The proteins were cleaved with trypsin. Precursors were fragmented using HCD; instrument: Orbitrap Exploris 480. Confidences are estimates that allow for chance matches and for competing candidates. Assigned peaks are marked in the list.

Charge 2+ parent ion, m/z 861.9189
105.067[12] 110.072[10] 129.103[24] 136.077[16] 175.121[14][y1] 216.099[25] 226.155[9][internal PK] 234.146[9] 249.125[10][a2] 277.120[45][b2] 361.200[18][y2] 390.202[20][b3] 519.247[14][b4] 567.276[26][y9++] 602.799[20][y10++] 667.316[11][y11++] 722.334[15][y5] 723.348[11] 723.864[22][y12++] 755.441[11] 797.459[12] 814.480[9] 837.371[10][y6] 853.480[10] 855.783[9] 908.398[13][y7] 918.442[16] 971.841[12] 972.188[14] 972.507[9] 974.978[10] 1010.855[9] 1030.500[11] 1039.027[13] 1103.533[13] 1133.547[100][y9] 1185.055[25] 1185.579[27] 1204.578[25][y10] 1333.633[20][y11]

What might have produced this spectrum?
FEIEAPKADMTEWR
Chance of being right: 0.99
Next best: nothing close

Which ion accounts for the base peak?
Ion y9 is the peak at m/z 1133.547: the last 9 residues (PKADMTEWR), charge 1+.

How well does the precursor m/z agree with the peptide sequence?
The theoretical value, m/z 861.9114, yields a relative error of +8.7 ppm.

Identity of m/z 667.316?
mz=667.316; ion=y11++; description=the last 11 residues (EAPKADMTEWR), charge 2+

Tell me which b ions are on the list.
b2, b3 and b4.